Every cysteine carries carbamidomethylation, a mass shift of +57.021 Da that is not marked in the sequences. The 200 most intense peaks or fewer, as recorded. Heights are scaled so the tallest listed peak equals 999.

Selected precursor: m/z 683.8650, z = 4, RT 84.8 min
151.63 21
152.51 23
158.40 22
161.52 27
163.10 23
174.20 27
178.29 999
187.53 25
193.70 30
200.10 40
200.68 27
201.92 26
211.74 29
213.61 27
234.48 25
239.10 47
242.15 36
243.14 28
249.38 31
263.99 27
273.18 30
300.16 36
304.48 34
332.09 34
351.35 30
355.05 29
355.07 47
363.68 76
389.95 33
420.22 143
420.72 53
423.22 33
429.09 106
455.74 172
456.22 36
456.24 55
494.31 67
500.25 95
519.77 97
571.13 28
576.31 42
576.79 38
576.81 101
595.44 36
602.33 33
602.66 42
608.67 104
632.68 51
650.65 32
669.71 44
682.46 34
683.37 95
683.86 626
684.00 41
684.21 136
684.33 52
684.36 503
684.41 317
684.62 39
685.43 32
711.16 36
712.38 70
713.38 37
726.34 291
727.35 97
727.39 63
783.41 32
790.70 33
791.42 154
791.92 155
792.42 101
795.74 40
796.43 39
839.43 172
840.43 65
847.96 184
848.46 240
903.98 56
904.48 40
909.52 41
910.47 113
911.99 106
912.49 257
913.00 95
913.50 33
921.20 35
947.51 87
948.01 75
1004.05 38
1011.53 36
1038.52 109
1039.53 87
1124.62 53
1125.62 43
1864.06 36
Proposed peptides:
* DRDIPELAQLQSEILDAIW(diox)PHLK - 90%
Elemental formula: C122H194N32O39; Calculated mass: 2731.4181 Da; Precursor error: +4.7 ppm; Matched intensity: 48%; Cleavages seen: 11 of 22; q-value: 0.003; Organism: Escherichia coli; Observed mass: 2731.431 Da; Order taken from the database: D1-I4, P5-E6, S12-I14, D16-I18, P20-K23
Interpreted peaks:
int(AQ): 200.10
int(QL): 242.15
int(LDA): 300.16
b6^2+: 363.68
b7^2+: 420.22
b7^2+ iso1: 420.72
b8^2+: 455.74
b8^2+ iso1: 456.24
y4: 494.31
b4: 500.25
b9^2+: 519.77
b10^2+: 576.31
y17^3+: 669.71
precursor^4+: 683.86
y5: 712.38
y5 iso1: 713.38
b6: 726.34
b6 iso1: 727.35
y12^2+: 727.39
y13^2+: 791.42
y13^2+ iso1: 791.92
y13^2+ iso2: 792.42
b7: 839.43
b7 iso1: 840.43
y14^2+: 847.96
y14^2+ iso1: 848.46
b8: 910.47
y15^2+: 911.99
y16^2+: 947.51
y16^2+ iso1: 948.01
y17^2+: 1004.05
y8: 1011.53
b9: 1038.52
b9 iso1: 1039.53
y9: 1124.62
y9 iso1: 1125.62

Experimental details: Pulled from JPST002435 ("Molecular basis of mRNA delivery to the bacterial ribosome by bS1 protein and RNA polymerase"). The sample is from Escherichia coli. Sample details: fraction: peptide SEC fraction 6. Digestion protease: trypsin. Instrument used: Orbitrap Fusion Lumos. Fragmentation used: HCD.